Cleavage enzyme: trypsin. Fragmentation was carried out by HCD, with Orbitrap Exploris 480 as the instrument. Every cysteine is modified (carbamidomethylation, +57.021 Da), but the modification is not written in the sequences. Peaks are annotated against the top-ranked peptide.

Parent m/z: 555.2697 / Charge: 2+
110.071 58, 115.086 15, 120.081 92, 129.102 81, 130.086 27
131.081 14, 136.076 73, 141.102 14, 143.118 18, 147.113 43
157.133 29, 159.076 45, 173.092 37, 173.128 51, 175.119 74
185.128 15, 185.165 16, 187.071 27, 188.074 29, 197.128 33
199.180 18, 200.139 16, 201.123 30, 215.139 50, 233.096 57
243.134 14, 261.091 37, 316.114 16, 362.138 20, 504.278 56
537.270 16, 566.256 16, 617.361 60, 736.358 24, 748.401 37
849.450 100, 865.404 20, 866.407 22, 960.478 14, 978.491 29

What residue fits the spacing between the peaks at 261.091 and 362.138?
For a gap of 101.047, the match is threonine (T), with residue mass 101.048.

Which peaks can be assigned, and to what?
y1 at 175.12, y4 at 504.28, y5 at 617.36, y6 at 748.40, y7 at 849.45, y8 at 978.49, b2 at 261.09, b3 at 362.14, y8-H2O at 960.48, a2 at 233.10

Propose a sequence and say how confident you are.
METMISLER - 99%

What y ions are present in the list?
y1, y4, y5, y6, y7 and y8.

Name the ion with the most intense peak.
mz=849.450; ion=y7; description=the last 7 residues (TMISLER), charge 1+

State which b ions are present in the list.
b2 and b3.